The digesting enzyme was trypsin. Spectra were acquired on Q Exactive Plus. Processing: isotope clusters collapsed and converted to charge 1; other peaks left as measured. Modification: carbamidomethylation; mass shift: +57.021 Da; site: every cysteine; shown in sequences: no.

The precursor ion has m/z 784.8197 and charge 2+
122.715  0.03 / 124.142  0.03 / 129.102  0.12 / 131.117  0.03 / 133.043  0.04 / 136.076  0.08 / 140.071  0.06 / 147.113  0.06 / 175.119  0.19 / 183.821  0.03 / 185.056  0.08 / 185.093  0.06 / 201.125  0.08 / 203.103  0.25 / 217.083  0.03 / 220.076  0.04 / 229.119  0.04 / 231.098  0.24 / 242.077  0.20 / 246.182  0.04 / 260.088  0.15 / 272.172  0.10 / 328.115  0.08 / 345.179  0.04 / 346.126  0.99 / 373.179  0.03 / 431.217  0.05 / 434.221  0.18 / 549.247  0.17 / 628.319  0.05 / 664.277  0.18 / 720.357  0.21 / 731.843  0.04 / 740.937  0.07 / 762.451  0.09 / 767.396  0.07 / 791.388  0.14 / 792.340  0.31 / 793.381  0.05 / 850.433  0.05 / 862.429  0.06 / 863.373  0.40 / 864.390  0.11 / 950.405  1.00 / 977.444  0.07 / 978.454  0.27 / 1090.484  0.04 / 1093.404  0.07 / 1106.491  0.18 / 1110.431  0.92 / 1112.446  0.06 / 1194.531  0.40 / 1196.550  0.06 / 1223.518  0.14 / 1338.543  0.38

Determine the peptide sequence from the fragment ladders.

Since the precursor at m/z 784.8197 has charge 2+, its neutral mass is 1567.625 Da.

The y series goes from the C-terminus, and its starting value is water plus a proton (19.018):
y1 175.119: +156.101 = R
y3 434.221: +259.102 = tentatively C(+57.02) + V, or M + Q, order unknown
y4 549.247: +115.026 = D
y5 664.277: +115.030 = D
y6 792.340: +128.063 = Q
y7 863.373: +71.033 = A
y8 950.405: +87.032 = S
y9 1110.431: +160.026 = C(+57.02)
y10 1223.518: +113.087 = L/I
y11 1338.543: +115.025 = D
Subtract the last y ion from the whole peptide (MH+): 230.09 = tentatively E + T, or M + V, order unknown

The b-ion series, read from the N-terminus, with a start of 1.007 (one proton):
b2 231.098: +230.091 = tentatively E + T, or M + V, order unknown
b3 346.126: +115.028 = D

Reading, N- to C-terminus: [gap 230.091]DLCSAQDD[gap 259.102]R (unresolved stretches are given as masses). Leu and Ile weigh the same, so both are written L.

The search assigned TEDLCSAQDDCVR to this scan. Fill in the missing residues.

230.091 Da is TE, whose residues add up to 230.090.
259.102 Da is C[Carbamidomethyl]V, whose residues add up to 259.099.
Whole peptide: calculated 1567.624 Da, measured 1567.625.

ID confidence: 0.99
Fragment ions: 133.043 = immonium C(cam), 175.119 = y1, 201.125 = internal DL-CO, 203.103 = a2, 229.119 = internal DL, 231.098 = b2, 328.115 = b3-H2O, 346.126 = b3, 434.221 = y3, 549.247 = y4, 664.277 = y5, 792.340 = y6, 863.373 = y7, 950.405 = y8, 1093.404 = y9-NH3, 1110.431 = y9, 1223.518 = y10, 1338.543 = y11